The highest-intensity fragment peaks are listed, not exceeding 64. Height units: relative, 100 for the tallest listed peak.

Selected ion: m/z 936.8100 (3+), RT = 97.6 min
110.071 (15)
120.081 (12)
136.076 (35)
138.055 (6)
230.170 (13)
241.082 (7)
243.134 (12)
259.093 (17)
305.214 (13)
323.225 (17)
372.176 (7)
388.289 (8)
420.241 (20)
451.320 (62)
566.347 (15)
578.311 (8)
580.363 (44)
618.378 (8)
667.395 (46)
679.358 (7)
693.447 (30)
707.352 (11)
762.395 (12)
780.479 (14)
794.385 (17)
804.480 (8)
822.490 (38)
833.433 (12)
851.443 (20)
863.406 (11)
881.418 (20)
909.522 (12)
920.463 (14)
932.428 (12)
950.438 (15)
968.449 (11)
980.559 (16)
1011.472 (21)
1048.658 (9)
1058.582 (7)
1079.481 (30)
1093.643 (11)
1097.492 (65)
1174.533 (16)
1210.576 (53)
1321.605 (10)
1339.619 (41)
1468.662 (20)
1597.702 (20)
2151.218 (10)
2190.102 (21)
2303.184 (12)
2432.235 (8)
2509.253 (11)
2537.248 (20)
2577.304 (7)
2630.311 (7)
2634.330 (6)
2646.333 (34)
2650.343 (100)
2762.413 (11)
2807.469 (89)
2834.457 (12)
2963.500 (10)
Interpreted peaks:
y1 451.320
y2 580.363
y3 693.447
y4 822.490
y6 1048.658
b3 578.311
b4 707.352
b5 794.385
b6 881.418
b7 968.449
b8 1097.492
b9 1210.576
b10 1339.619
b11 1468.662
b12 1597.702
y4-H2O 804.480
b6-H2O 863.406
b7-H2O 950.438
b8-H2O 1079.481
b10-H2O 1321.605
a4 679.358
int(EE-H2O) 241.082
int(EL) 243.134
int(EE) 259.093
int(ELE) 372.176
immonium Y 136.076
tag ion 305.214
Peptide: (+304.21)-ASDESSSELEEEYLIELEK(+304.21)
Chance of being right: 99%
Not ruled out: none found
Molecular formula: C109[13C]14H196N22[15N]4O47 | Bonds covered: 15 of 18 | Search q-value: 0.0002 | Protein: Tetratricopeptide repeat domain 1 (Ttc1, A0ABK0LFF9) | Location: 84-102 | Organism: Rattus norvegicus

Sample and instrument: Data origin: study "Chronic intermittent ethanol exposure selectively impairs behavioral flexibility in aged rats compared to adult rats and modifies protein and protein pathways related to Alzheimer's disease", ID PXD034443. Species of origin: Rattus norvegicus. Sample details: material: hippocampus; time: young adult (8 weeks old at start); tmt mix: ethanol gavage and water gavage rats; fraction: 6. Protease for the digest: trypsin. Which instrument? Q Exactive HF.